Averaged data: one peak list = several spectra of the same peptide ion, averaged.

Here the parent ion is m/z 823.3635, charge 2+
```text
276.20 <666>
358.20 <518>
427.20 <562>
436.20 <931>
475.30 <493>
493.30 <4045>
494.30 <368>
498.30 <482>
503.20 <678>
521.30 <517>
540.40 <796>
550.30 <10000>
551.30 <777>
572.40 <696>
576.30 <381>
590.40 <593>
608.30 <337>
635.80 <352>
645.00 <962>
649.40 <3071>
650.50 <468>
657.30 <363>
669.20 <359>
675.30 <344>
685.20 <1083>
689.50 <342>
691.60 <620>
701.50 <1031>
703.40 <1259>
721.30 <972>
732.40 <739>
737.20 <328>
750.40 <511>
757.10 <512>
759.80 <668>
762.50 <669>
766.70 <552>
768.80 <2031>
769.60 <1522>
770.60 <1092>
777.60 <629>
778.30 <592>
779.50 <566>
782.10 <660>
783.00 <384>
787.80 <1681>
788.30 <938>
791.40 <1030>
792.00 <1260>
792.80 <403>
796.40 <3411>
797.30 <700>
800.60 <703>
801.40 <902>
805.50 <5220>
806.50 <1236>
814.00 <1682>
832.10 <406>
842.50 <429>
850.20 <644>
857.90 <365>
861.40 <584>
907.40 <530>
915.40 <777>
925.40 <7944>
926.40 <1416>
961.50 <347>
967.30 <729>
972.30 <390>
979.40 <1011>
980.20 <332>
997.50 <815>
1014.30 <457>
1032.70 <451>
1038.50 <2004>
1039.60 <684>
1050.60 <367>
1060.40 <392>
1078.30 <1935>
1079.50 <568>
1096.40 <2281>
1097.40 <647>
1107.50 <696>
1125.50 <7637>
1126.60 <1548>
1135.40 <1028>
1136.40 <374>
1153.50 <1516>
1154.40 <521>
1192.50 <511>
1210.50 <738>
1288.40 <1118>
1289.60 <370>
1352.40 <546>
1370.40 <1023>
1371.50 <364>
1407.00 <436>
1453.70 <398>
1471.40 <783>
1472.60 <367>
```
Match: EDLYSIEM(+15.99)VGGC(+57.02)TR 0.99
Modifications: oxidation on M8 and carbamidomethylation on C12 | Formula: C67H108N18O26S2 | Monoisotopic mass: 1644.7124 Da | Protein: Heat shock protein homolog pss1 (pss1, O59838) | Residues: 335-348 | Protein's organism: Schizosaccharomyces pombe
What each peak is: 550.30 (y5), 925.40 (y8), 1125.50 (y10), 493.30 (y4), 796.40 (y7), 649.40 (y6), 1096.40 (b9), 1038.50 (y9), 1126.60 (y10 13C), 1153.50 (b10), 926.40 (y8 13C), 703.40 (b6-H2O), 701.50 (y12 2+), 979.40 (b8-H2O), 721.30 (b6), 645.00 (y11 2+), 436.20 (y3), 997.50 (b8), 551.30 (y5 13C), 1210.50 (b11), 797.30 (y7 13C), 1107.50 (y10-H2O), 1039.60 (y9 13C), 503.20 (b4-H2O), 276.20 (y2), 1097.40 (b9 13C), 590.40 (b5-H2O), 778.30 (y7-H2O), 907.40 (y8-H2O), 1154.40 (b10 13C), 358.20 (b3), 521.30 (b4), 1192.50 (b11-H2O), 475.30 (y4-H2O), 650.50 (y6 13C), 1453.70 (b13-H2O), 494.30 (y4 13C), 608.30 (b5)

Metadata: Organism: Schizosaccharomyces pombe. Fragment ions were generated by CID. Fragments were measured at unit resolution, so match them within 0.5 m/z.